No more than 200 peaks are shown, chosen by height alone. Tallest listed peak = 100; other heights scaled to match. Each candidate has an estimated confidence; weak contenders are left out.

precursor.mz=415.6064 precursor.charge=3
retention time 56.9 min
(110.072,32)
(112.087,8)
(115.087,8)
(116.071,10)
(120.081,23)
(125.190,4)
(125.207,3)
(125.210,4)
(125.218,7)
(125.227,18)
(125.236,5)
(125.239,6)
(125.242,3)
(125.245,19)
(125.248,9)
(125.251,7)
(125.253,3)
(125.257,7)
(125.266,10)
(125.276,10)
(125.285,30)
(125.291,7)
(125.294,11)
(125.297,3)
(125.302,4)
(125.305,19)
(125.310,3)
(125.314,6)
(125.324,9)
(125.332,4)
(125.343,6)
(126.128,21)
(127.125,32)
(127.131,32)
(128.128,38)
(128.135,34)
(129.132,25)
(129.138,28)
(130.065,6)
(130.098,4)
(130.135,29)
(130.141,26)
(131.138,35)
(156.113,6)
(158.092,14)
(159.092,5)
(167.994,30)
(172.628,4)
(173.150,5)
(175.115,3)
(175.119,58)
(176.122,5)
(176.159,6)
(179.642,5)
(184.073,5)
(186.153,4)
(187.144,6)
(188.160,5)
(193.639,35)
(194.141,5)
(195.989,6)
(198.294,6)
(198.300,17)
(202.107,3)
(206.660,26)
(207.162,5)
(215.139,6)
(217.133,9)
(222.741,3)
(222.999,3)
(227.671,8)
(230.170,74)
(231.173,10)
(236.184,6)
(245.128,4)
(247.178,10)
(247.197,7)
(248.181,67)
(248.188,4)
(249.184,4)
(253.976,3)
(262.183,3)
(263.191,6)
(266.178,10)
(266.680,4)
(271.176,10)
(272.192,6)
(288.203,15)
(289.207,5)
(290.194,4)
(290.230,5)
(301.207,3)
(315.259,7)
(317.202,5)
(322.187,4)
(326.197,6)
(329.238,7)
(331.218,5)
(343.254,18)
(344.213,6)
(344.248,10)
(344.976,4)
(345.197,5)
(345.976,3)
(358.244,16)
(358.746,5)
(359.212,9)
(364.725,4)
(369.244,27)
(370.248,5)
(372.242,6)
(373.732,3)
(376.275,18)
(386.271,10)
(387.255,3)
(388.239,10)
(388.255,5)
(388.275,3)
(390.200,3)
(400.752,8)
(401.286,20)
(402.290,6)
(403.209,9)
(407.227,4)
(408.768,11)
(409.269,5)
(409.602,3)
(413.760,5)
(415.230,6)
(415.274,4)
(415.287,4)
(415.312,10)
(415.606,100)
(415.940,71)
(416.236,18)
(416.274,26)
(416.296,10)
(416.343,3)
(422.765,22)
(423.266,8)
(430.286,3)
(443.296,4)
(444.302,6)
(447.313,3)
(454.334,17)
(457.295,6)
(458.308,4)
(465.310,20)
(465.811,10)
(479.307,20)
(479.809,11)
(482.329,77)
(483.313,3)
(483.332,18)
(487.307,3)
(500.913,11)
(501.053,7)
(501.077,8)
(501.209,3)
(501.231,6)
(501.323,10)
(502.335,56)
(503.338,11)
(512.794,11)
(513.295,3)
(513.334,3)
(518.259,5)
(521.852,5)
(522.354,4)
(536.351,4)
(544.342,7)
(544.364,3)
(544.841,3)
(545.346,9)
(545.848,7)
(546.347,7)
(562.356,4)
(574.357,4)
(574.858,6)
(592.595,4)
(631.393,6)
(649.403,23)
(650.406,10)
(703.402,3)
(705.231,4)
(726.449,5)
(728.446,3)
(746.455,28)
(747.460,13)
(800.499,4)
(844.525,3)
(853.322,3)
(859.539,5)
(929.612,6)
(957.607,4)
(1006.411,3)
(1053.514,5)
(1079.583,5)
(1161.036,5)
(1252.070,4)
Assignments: {"175.119": "y1", "288.203": "y2", "401.286": "y3", "502.335": "y4", "649.403": "y5", "746.455": "y6", "373.732": "y6++", "859.539": "y7", "386.271": "b1", "193.639": "b1++", "372.242": "b4++", "844.525": "b5", "422.765": "b5++", "957.607": "b6", "479.307": "b6++", "158.092": "y1-NH3", "271.176": "y2-NH3", "631.393": "y5-H2O", "728.446": "y6-H2O", "364.725": "y6-H2O++", "482.329": "b2-NH3", "290.194": "b3-NH3++", "726.449": "b4-NH3", "413.760": "b5-H2O++", "929.612": "a6", "415.606": "p+++", "112.087": "immonium R-NH3", "120.081": "immonium F", "230.170": "cleaved tag", "126.128": "tag reporter", "127.125": "tag reporter", "127.131": "tag reporter", "128.128": "tag reporter", "128.135": "tag reporter", "129.132": "tag reporter", "129.138": "tag reporter", "130.135": "tag reporter", "130.141": "tag reporter", "131.138": "tag reporter", "176.122": "y1 isotope", "194.141": "b1++ isotope", "231.173": "cleaved tag isotope", "289.207": "y2 isotope", "402.290": "y3 isotope", "415.940": "p+++ isotope", "416.274": "p+++ 2nd isotope", "423.266": "b5++ isotope", "479.809": "b6++ isotope", "483.332": "b2-NH3 isotope", "503.338": "y4 isotope", "650.406": "y5 isotope", "747.460": "y6 isotope"}
ID: (tmt)-RIPFTLLR
Probability: 99%
Modifications: a TMT 6/10/11-plex tag on the N-terminus | Elemental formula: C56[13C]4H102N15[15N]O12 | Precursor error: +0.5 ppm | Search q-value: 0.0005 | Order not fixed by the main ion series: none

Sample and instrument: The sample comes from Gadus morhua. Sample conditions: material: liver. The enzyme used for digestion was trypsin. Fragmentation was carried out by HCD, with Q Exactive as the instrument.